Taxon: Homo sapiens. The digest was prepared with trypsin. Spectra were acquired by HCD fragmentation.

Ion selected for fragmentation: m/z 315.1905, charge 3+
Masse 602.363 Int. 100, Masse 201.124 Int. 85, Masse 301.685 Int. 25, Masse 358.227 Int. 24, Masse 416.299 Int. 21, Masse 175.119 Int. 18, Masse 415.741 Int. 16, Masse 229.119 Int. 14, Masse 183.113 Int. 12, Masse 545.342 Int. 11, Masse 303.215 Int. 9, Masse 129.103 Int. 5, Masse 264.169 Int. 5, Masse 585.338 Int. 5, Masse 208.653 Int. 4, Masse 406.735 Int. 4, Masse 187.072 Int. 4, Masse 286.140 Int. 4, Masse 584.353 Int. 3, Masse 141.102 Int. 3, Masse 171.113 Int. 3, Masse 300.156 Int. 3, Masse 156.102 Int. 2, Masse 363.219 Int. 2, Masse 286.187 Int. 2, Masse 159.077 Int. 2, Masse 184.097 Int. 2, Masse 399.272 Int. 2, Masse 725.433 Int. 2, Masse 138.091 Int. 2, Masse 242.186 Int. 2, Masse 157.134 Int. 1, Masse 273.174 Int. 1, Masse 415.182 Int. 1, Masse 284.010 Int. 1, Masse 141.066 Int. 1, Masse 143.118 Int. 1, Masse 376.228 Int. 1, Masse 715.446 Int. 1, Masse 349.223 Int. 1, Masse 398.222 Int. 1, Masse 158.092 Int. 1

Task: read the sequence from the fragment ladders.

Neutral precursor mass: 942.550 Da, from m/z 315.1905 at charge 3+.

The y ladder begins at 19.018 (water plus a proton) and is read from the C-terminus:
y1 175.119: +156.101 = R
y2 303.215: +128.096 = K
y3 416.299: +113.084 = L/I
y4 545.342: +129.043 = E
y5 602.363: +57.021 = G
y6 715.446: +113.083 = L/I
Final y -> MH+: 228.11 = possibly D + L/I, or E + V, or M + P (order not shown)

Partial sequence: <228.11>LGELKR. Mass does not tell L from I, so L stands for either.

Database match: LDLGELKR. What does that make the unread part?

- LD: calculated 228.111, observed 228.11
Whole peptide: calculated 942.550 Da, measured 942.550.

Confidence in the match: very strong
Identified fragments:
143.118: internal LG-CO
158.092: y1-NH3
159.077: internal GE-CO
171.113: internal LG
175.119: y1
187.072: internal GE
201.124: a2
208.653: y3(2+)
229.119: b2
242.186: internal LK
264.169: y4-H2O(2+)
273.174: y4(2+)
286.140: internal DLG
286.187: y2-NH3
300.156: internal LGE
301.685: y5(2+)
303.215: y2
349.223: y6-H2O(2+)
358.227: y6(2+)
399.272: y3-NH3
406.735: y7-H2O(2+)
415.182: internal DLGE
415.741: y7(2+)
416.299: y3
545.342: y4
584.353: y5-H2O
585.338: y5-NH3
602.363: y5
715.446: y6